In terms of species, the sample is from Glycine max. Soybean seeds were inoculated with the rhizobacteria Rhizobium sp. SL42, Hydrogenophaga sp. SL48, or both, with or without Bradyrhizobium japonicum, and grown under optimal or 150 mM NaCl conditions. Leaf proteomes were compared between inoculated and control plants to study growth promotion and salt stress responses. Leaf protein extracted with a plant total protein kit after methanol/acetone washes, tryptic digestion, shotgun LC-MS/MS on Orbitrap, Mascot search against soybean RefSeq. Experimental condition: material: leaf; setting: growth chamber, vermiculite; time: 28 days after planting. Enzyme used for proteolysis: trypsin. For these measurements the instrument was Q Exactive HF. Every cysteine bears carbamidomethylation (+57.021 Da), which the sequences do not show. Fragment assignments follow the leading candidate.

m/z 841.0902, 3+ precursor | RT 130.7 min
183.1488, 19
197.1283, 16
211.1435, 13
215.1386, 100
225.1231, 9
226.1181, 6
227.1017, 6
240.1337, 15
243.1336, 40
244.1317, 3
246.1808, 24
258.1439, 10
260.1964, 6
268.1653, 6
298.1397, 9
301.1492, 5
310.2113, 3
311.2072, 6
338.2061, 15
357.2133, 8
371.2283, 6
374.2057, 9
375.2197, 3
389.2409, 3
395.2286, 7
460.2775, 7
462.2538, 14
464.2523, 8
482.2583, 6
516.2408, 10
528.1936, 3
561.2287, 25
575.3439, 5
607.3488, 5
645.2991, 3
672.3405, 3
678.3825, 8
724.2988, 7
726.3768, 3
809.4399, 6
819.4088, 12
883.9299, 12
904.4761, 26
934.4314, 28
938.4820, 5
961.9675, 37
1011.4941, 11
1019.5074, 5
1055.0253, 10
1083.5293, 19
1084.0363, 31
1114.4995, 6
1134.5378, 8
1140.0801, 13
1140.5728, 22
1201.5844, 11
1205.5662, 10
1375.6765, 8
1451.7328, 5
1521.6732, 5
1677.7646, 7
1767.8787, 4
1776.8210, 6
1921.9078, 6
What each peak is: y2 +VK at 246.18; y3 +E at 375.22; y4 +S at 462.25; y5 +L at 575.34; y7 +SF at 809.44; y8 +E at 938.48; y12 at 1451.73; y12²⁺ at 726.38; y14²⁺ +AD at 819.41; y15²⁺ +E at 883.93; y17²⁺ +GV at 961.97; y18²⁺ +V at 1011.49; y19²⁺ +S at 1055.03; y20²⁺ +G at 1083.53; y21²⁺ +L at 1140.08; b2 +EI at 243.13; y3-H2O at 357.21; b2-H2O at 225.12; b3-H2O at 338.21; b4-H2O at 395.23; b5-H2O at 482.26; a2 at 215.14; int(LGS-H2O) at 240.13; int(LGS) at 258.14; int(GSVG) at 301.15; int(ILGS) at 371.23; y20²⁺ M+1 at 1084.04; y21²⁺ M+1 at 1140.57
Interpretation: EILGSVGVEADEDRIESFLSEVK, probability 99%
Mods: none; Molecular formula: C109H177N27O41; Monoisotopic mass: 2520.2595 Da; Mass error: -4.3 ppm; Share of listed intensity explained: 59%; Organism: Glycine max; Precursor neutral mass: 2520.249 Da; Order taken from the database: E1-I2, G7-V8, A10-D11, E12-I15, S17-F18, V22-K23